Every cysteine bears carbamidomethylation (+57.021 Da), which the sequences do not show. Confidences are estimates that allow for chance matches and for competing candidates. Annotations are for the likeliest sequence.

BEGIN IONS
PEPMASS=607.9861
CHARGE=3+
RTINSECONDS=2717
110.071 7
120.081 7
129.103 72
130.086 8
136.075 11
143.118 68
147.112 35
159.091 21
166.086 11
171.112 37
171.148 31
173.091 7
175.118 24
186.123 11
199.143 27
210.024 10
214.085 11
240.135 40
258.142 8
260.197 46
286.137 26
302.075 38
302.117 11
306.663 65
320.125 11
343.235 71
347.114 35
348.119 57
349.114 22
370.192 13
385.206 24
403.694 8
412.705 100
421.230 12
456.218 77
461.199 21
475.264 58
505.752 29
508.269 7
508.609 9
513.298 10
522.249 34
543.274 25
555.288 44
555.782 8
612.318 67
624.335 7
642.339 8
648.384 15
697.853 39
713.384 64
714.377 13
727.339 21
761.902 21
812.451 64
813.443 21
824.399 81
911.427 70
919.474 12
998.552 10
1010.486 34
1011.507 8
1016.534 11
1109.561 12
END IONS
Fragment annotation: 175.118: y1 | 475.264: y5 | 612.318: y6 | 306.663: y6++ | 727.339: y7 | 824.399: y8 | 412.705: y8++ | 911.427: y9 | 456.218: y9++ | 1010.486: y10 | 505.752: y10++ | 1109.561: y11 | 555.288: y11++ | 697.853: y14++ | 761.902: y15++ | 508.269: y15+++ | 171.112: b2 | 543.274: b5 | 713.384: b7 | 812.451: b8 | 998.552: b10 | 403.694: y8-H2O++ | 143.118: a2 | 171.148: int VV-CO | 199.143: int VV | 240.135: int EK-H2O | 258.142: int EK | 286.137: int DAV | 385.206: int DAVV | 110.071: imm H
What it could be:
- GLEKDAVVVSPDHGGVSR [high]
Mods: none | Chemical formula: C77H128N24O27 | Calculated monoisotopic mass: 1820.9381 Da | Precursor mass error: -0.9 ppm | Explained intensity: 63% | Protein: Ribose-phosphate pyrophosphokinase (prs, A0A3Q8CSB6) | Organism: Liquorilactobacillus hordei | Stretches of unproven order: G1-L2, A6-V7, G14-S17

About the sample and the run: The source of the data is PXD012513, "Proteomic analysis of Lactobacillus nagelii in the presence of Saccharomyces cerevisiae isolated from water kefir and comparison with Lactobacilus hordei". Conditions of this sample: organism: Liquorilactobacillus hordei; strain: TMW 1.1822; material: whole culture cells; treatment: none (single culture); time: 10 hour; medium: water kefir medium. For digestion, trypsin was used. Acquired on Q Exactive HF with HCD.